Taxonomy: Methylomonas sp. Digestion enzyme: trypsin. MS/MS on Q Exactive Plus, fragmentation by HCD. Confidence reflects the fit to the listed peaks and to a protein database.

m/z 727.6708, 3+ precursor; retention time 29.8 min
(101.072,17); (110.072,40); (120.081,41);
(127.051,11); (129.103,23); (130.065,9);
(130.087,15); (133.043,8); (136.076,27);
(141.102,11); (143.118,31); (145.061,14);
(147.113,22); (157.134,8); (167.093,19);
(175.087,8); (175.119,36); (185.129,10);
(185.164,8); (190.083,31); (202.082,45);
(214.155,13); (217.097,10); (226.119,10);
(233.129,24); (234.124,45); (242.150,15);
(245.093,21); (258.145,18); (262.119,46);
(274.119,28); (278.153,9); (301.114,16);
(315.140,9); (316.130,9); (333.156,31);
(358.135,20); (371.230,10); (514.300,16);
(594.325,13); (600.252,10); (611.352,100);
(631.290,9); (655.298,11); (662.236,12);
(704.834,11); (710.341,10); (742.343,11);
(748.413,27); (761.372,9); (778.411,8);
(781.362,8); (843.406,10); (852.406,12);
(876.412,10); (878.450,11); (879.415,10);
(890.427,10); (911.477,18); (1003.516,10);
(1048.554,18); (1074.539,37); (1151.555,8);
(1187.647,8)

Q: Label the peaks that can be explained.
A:
  110.072 immonium H
  120.081 immonium F
  136.076 immonium Y
  175.119 y1+
  234.124 a2+
  245.093 b2-NH3+
  262.119 b2+
  316.130 b3-NH3+
  333.156 b3+
  514.300 y4+
  611.352 y5+
  748.413 y6+
  876.412 y14++
  911.477 y7+
  1074.539 y8+

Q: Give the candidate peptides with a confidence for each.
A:
1) NFAPYGDNDIYYHPPIER, confident

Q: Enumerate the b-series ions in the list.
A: b2 and b3.

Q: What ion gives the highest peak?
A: m/z 611.352 represents y5+, namely the last 5 residues (PPIER), charge 1+.

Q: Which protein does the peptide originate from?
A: TonB-dependent receptor (A1332_09020, A0A177MNU6, Methylomonas methanica), residues 128 to 145 (shared; other genes: 2).

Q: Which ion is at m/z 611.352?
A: The peak at m/z 611.352 belongs to y5+, i.e. the last 5 residues (PPIER), charge 1+.